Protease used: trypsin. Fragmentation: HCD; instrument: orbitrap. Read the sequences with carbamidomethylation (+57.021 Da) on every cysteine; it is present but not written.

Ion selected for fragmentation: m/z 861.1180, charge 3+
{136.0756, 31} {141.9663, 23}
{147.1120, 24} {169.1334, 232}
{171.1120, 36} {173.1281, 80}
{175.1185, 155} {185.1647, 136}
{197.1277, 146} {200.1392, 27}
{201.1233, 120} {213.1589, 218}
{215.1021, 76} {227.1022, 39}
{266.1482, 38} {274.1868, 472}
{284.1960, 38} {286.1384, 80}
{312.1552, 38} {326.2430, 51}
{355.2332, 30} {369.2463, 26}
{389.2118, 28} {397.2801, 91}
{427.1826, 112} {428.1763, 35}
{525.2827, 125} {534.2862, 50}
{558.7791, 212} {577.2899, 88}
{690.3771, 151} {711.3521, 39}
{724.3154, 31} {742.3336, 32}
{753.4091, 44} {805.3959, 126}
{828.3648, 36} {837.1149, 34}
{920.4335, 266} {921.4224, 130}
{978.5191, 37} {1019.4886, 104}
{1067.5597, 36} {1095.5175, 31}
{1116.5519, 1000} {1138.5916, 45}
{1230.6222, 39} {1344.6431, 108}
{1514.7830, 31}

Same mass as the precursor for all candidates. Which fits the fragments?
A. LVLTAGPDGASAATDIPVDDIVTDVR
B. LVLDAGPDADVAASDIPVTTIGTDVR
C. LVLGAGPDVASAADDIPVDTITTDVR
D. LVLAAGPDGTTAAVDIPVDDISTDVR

D.

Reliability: 0.99
Peak annotations: 169.1334 (internal PV-CO) | 171.1120 (internal AV) | 173.1281 (internal IS-CO) | 175.1185 (y1) | 185.1647 (a2) | 197.1277 (internal PV) | 201.1233 (internal IS) | 213.1589 (b2) | 215.1021 (internal VD) | 274.1868 (y2) | 284.1960 (internal VLA) | 286.1384 (internal AVD) | 312.1552 (internal PVD) | 326.2430 (b3) | 355.2332 (internal VLAA) | 389.2118 (y3) | 397.2801 (b4) | 427.1826 (internal PVDD) | 558.7791 (y10^2) | 577.2899 (y5) | 690.3771 (y6) | 805.3959 (y7) | 920.4335 (y8) | 978.5191 (b11-H2O) | 1019.4886 (y9) | 1067.5597 (b12) | 1116.5519 (y10) | 1138.5916 (b13) | 1344.6431 (y12) | 1514.7830 (y14)